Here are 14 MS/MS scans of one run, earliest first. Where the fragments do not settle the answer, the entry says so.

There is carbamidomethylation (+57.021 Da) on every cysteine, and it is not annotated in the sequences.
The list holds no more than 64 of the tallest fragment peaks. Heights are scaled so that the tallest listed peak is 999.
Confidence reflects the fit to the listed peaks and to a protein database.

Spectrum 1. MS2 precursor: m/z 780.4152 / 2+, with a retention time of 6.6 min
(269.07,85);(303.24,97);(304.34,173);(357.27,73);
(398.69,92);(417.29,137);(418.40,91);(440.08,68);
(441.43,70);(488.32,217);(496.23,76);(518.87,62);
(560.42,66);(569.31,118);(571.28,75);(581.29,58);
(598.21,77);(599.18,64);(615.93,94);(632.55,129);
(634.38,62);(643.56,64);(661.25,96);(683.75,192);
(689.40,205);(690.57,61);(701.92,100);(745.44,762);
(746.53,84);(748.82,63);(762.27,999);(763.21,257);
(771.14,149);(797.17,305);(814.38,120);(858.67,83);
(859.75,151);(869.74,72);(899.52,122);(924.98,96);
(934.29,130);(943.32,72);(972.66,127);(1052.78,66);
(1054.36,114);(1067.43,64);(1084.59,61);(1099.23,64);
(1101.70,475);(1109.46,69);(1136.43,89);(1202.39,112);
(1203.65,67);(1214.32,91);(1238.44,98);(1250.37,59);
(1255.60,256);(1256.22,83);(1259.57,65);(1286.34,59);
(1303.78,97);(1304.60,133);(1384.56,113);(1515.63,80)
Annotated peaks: 632.55: y6, 745.44: y7 +I, 858.67: y8 +I, 1052.78: y10-NH3, 797.17: b7-H2O, 746.53: y7 13C
Proposed peptide: MMLDNPIIITSGVR, probability 0.50
Neutral mass: 1558.816 Da

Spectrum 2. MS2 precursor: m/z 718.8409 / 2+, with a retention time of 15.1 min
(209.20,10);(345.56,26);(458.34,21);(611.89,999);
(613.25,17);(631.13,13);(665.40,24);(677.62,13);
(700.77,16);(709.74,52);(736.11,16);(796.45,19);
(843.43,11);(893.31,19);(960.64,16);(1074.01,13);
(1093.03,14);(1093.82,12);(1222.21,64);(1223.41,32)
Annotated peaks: nothing assigned
Proposed peptide: none found
Neutral mass: 1435.667 Da

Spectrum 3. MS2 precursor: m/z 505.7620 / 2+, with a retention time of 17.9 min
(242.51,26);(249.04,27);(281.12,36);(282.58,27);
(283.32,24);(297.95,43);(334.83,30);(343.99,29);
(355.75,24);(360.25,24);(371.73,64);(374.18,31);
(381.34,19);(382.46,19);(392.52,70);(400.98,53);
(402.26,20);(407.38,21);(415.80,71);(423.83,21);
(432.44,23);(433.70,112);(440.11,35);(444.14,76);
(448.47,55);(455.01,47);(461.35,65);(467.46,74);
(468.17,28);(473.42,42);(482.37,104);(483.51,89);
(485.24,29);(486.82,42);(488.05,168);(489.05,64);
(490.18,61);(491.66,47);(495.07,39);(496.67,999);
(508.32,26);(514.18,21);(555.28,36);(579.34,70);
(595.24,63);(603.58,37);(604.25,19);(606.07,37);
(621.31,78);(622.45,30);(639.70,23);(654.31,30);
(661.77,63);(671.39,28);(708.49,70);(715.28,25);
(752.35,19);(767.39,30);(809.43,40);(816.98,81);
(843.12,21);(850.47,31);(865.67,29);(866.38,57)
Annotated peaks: 508.32: y4, 621.31: y5 +I, 708.49: y6 +S, 809.43: y7 +T, 866.38: y8 +G, 433.70: y8++, 485.24: b6-H2O, 496.67: parent-H2O++, 622.45: y5 13C
Proposed peptide: GSGTSITM[+15.9949]IK, probability 0.80
Neutral mass: 1009.509 Da

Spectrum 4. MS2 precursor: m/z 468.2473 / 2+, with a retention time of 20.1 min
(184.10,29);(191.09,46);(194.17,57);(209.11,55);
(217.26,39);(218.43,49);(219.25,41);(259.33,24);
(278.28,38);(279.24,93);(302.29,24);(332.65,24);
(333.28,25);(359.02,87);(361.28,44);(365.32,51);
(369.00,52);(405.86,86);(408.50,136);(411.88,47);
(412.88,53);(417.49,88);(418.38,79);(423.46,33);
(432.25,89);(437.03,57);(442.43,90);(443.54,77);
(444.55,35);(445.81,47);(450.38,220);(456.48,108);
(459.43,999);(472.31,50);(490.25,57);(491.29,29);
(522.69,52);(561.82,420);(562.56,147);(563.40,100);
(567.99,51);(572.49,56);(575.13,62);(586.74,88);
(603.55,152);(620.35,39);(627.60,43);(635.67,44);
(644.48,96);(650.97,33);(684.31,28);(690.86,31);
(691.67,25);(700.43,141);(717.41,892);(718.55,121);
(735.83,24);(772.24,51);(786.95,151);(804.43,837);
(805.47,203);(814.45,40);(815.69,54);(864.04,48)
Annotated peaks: 361.28: y3 +TIK, 490.25: y4 +E, 603.55: y5 +I, 717.41: y6 +N, 804.43: y7 +S, 333.28: b3 +MSN, 575.13: b5 +IE, 472.31: y4-H2O, 700.43: y6-NH3, 191.09: a2, 459.43: parent-H2O++, 718.55: y6 13C, 805.47: y7 13C
Proposed peptide: MSNIETIK, probability 0.65
Neutral mass: 934.480 Da

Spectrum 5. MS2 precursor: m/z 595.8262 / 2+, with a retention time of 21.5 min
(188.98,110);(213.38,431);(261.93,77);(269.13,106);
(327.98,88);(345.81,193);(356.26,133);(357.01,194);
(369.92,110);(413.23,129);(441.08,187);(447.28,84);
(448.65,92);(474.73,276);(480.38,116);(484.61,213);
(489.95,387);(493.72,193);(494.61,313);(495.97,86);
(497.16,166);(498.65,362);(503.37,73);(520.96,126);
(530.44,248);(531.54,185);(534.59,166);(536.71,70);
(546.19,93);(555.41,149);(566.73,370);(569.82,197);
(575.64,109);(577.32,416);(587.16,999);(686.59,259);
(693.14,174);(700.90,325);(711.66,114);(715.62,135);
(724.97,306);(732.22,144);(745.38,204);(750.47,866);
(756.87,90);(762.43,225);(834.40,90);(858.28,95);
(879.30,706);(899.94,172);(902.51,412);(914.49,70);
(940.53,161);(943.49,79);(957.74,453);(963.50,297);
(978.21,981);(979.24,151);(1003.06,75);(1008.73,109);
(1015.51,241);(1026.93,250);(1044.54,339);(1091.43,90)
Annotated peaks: 750.47: y7, 879.30: y8 +E, 489.95: y9++ +V, 1091.43: y10 +L, 213.38: b2 +VL, 711.66: b7, 957.74: b9 +M[+15.9949]V, 1044.54: b10 +S, 940.53: b9-NH3, 413.23: a4, 480.38: y4 or b5-H2O, 587.16: parent-H2O++
Proposed peptide: VLVEGVNM[+15.9949]VSK, probability 0.98
Molecular formula: C51H91N13O17S
Monoisotopic mass: 1189.6377 Da
Neutral mass: 1189.638 Da

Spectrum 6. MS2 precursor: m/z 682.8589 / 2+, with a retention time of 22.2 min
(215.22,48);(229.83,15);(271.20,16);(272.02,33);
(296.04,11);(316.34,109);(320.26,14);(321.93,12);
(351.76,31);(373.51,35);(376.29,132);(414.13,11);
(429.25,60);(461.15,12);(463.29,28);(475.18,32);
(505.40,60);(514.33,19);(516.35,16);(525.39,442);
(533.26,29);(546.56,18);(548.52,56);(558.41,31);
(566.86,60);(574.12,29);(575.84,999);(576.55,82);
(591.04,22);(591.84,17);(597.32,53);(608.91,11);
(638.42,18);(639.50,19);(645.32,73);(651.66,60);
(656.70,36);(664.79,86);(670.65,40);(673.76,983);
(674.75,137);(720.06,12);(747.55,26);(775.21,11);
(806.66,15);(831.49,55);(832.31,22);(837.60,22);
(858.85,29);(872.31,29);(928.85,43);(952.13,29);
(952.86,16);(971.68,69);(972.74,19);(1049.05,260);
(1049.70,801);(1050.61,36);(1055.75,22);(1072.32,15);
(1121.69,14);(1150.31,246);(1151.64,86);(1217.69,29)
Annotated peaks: 376.29: y3 +TQK, 475.18: y4 +V, 837.60: y7 +QYA, 1049.70: y9 +PD, 525.39: y9++, 1150.31: y10 +T, 575.84: y10++, 215.22: b2 +TL, 316.34: b3 +T, 971.68: b9-H2O, 673.76: parent-H2O++, 972.74: b9-H2O 13C, 1050.61: y9 13C
Proposed peptide: TLTPDQYAVTQK, probability 0.95
Molecular formula: C60H97N15O21
Monoisotopic mass: 1363.6983 Da
Neutral mass: 1363.703 Da

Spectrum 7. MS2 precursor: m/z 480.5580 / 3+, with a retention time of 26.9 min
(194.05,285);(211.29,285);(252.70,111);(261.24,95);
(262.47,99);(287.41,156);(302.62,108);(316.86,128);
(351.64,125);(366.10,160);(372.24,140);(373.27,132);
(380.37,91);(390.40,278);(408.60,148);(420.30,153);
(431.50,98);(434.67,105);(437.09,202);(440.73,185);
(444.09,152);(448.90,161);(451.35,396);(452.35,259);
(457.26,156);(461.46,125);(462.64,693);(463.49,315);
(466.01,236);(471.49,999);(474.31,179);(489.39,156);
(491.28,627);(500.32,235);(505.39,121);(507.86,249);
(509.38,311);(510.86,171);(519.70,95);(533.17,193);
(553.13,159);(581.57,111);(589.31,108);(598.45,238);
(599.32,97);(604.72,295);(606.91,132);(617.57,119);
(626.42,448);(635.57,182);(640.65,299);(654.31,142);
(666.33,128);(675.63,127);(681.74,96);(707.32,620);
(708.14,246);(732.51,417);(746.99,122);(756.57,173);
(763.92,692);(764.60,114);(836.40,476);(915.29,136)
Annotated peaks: nothing assigned
Proposed peptide: none found
Neutral mass: 1438.652 Da

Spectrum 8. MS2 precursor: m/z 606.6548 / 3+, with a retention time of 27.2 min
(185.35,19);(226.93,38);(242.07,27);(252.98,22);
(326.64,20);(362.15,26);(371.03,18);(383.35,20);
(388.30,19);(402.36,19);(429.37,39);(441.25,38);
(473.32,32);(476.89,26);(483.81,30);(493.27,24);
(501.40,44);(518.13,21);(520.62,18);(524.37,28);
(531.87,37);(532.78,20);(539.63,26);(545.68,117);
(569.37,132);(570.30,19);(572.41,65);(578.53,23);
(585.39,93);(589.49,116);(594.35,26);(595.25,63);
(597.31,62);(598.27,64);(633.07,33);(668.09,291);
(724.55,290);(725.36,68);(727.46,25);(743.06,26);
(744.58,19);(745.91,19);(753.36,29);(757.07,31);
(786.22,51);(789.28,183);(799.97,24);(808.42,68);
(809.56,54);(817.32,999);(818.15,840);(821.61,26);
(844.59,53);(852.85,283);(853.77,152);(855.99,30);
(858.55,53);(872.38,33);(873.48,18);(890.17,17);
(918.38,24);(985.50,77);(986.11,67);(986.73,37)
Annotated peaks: 501.40: y10++, 594.35: y12++ +DA, 668.09: y13++ +M[+15.9949], 724.55: y14++ +I, 545.68: y16+++ +GE, 852.85: y17++ +A, 569.37: y17+++, 242.07: b3 +LAG, 585.39: y12-H2O++, 789.28: y15++ or a8, 817.32: b8 or y16++
Proposed peptide: LAGEIM[+15.9949]DALNNSGAAVKK, probability 0.80
Neutral mass: 1816.943 Da

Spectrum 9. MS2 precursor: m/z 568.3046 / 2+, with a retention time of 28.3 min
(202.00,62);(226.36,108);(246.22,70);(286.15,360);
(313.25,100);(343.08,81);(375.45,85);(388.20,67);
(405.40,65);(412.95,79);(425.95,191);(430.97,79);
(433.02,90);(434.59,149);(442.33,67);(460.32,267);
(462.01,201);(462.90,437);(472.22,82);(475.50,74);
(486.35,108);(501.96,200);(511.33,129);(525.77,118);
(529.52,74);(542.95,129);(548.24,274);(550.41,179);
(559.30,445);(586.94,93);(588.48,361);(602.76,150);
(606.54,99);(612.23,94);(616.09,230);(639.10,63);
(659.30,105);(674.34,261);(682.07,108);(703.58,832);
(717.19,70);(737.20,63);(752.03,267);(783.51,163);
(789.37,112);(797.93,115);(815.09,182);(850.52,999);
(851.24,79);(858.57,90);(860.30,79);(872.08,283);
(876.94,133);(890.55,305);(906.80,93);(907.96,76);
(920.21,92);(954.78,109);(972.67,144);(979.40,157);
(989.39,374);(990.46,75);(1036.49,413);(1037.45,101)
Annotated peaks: 246.22: y2 +VK, 460.32: y4 +TL, 588.48: y5 +Q, 703.58: y6 +D, 850.52: y7 +F, 425.95: y7++, 979.40: y8 +E, 1036.49: y9 +G, 286.15: b3 +VGE, 433.02: b4 +F, 548.24: b5 +D, 890.55: b8 +QTL, 989.39: b9 +V, 442.33: y4-H2O, 659.30: b6-NH3, 405.40: a4, 559.30: parent-H2O++, 990.46: b9 13C, 1037.45: y9 13C
Proposed peptide: VGEFDQTLVK, probability 0.99
Molecular formula: C51H82N12O17
Monoisotopic mass: 1134.5921 Da
Neutral mass: 1134.595 Da

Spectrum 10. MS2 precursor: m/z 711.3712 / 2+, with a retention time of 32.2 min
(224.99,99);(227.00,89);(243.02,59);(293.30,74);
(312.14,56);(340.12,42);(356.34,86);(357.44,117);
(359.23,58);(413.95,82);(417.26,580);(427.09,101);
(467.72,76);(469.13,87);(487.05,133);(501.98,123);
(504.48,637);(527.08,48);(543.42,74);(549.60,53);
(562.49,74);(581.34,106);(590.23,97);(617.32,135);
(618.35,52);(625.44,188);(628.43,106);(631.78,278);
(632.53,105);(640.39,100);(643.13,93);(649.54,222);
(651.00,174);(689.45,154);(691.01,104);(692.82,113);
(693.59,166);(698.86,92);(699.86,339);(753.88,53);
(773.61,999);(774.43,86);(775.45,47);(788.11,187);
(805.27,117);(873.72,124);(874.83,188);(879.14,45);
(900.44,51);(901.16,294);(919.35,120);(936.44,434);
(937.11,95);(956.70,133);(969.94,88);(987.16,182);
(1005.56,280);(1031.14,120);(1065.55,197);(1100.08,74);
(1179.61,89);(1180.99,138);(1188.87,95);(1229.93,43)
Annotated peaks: 417.26: y3 +IER, 504.48: y4 +S, 617.32: y5 +I, 773.61: y7 +GV, 936.44: y8 +Y, 1065.55: y9 +E, 1179.61: y10 +N, 243.02: b2 +LE, 357.44: b3 +N, 649.54: b5 +EY, 805.27: b7 +GV, 1005.56: b9 +IS, 340.12: b3-NH3, 689.45: b6-NH3, 900.44: b8-H2O, 469.13: b4-NH3 or y8++, 618.35: y5 13C, 774.43: y7 13C
Proposed peptide: LENEYGVISIER, probability 0.95
Molecular formula: C62H100N16O22
Monoisotopic mass: 1420.7198 Da
Neutral mass: 1420.728 Da

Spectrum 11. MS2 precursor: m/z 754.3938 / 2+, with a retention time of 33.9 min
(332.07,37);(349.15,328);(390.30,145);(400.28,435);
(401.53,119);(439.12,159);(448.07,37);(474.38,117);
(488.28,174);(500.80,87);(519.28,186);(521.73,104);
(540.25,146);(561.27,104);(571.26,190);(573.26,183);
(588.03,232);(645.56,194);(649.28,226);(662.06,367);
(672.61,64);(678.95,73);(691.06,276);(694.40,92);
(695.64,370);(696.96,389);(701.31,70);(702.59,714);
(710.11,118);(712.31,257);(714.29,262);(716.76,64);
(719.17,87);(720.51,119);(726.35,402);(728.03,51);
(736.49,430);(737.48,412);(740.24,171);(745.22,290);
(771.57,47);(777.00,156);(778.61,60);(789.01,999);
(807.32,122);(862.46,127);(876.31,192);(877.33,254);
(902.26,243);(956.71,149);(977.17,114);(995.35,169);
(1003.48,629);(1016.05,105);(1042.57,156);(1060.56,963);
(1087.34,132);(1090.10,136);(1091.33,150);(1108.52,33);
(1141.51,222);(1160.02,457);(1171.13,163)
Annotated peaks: 573.26: y5, 702.59: y6 +E, 902.26: y8 +IS, 1003.48: y9 +T, 1060.56: y10 +G, 662.06: y12++ +YV, 726.35: y13++ +Q, 349.15: b3 +GQY, 448.07: b4 +V, 719.17: b7 +GTI, 771.57: y7-H2O, 1042.57: y10-H2O, 332.07: b3-NH3, 488.28: b5-NH3, 701.31: b7-H2O, 745.22: parent-H2O++
Proposed peptide: GQYVGTISEGDLLR, probability 0.99
Molecular formula: C65H106N18O23
Monoisotopic mass: 1506.7678 Da
Neutral mass: 1506.773 Da

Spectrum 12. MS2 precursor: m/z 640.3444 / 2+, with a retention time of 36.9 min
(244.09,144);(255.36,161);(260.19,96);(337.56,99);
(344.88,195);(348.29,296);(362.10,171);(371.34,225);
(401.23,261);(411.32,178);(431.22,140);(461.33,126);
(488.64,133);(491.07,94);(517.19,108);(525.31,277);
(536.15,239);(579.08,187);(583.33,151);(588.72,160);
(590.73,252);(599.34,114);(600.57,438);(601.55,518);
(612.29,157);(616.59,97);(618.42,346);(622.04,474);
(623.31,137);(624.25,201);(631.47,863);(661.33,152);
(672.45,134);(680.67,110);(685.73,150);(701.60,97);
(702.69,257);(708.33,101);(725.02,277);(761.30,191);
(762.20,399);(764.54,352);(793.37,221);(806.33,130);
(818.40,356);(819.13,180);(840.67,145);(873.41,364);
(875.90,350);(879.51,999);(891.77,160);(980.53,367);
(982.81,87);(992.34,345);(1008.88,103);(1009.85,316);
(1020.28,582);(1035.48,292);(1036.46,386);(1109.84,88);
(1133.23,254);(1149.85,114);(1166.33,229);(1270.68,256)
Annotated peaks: 260.19: y2 +LK, 601.55: y5 +LVE, 764.54: y6 +Y, 879.51: y7 +D, 980.53: y8 +T, 491.07: y8++, 1109.84: y9 +E, 401.23: b4, 1020.28: b9, 371.34: y3-H2O, 661.33: b6-H2O, 873.41: b8-H2O, 631.47: parent-H2O++
Proposed peptide: LGETDYLVELK, probability 0.99
Molecular formula: C58H94N12O20
Monoisotopic mass: 1278.6707 Da
Neutral mass: 1278.674 Da

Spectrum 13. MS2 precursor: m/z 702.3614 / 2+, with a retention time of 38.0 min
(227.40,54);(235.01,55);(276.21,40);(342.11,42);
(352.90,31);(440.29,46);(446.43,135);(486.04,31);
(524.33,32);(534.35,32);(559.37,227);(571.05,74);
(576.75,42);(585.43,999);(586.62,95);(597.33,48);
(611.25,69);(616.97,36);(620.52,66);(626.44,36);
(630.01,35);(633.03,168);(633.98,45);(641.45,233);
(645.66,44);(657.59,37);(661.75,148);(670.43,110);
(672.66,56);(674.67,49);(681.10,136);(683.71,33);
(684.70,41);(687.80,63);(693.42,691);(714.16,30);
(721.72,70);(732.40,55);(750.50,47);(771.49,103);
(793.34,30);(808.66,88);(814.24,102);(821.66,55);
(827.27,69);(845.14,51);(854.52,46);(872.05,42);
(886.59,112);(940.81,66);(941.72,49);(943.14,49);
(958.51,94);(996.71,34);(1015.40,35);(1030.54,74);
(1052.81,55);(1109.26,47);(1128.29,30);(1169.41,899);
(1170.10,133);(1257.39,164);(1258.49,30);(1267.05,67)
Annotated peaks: 276.21: y2 +EK, 446.43: y4 +GL, 559.37: y5 +L, 771.49: y7 +VL, 886.59: y8 +D, 1169.41: y11 +PGE, 585.43: y11++, 235.01: b2 +M[+15.9949]S, 633.03: b6, 732.40: b7 +V, 958.51: b9 +LL, 1015.40: b10 +G, 1257.39: b12 +LE, 714.16: b7-H2O, 827.27: b8-H2O, 693.42: parent-H2O++, 633.98: b6 13C, 1258.49: b12 13C
Proposed peptide: M[+15.9949]SPGEDVLLGLEK, probability 0.99
Molecular formula: C60H102N14O22S
Monoisotopic mass: 1402.7014 Da
Neutral mass: 1402.708 Da

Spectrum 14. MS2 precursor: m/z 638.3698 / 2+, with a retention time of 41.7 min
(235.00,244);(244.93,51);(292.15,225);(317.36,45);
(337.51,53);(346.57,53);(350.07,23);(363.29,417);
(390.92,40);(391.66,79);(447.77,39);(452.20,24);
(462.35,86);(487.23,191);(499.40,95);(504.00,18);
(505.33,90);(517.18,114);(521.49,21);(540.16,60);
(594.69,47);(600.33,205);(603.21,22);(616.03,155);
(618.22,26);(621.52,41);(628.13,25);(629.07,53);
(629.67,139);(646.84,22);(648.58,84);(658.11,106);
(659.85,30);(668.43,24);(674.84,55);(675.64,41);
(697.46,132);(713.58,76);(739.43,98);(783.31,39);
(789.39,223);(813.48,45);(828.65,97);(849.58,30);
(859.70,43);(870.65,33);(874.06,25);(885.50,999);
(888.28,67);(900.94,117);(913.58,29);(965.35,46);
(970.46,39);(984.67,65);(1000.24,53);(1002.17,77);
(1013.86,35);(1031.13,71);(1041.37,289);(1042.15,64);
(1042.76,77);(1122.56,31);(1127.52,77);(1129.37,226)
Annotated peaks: 317.36: y3 +AVK, 487.23: y5 +VA, 600.33: y6 +I, 713.58: y7 +I, 828.65: y8 +D, 885.50: y9 +G, 984.67: y10 +V, 1041.37: y11 +G, 235.00: b2 +YA, 292.15: b3 +G, 789.39: b8, 888.28: b9 +V, 1129.37: b12 +AAV, 658.11: b7-H2O, 363.29: a4
Proposed peptide: YAGVGDIIVAAVK, probability 0.99
Molecular formula: C59H98N14O17
Monoisotopic mass: 1274.7234 Da
Neutral mass: 1274.725 Da

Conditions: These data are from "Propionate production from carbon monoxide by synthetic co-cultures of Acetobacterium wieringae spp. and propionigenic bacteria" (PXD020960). The study covers Acetobacterium wieringae and Anaerotignum neopropionicum DSM 3847. Experimental condition: strain: Acetobacterium wieringae strain JM + Anaerotignum neopropionicum DSM 3847; material: cell pellet; treatment: carbon monoxide with 20 mM acetate; medium: basal medium with 1 mM formate, 0.1 g/L yeast extract, 20 mM acetate, CO/N2/CO2 (50:30:20) headspace; time: day 15; extract: SDS lysate, in-gel trypsin digest; fraction: gel slice 4. Digested with trypsin. Note that the data were acquired on LTQ Orbitrap with CID fragmentation. MS2 resolution: low (0.5 m/z tolerance).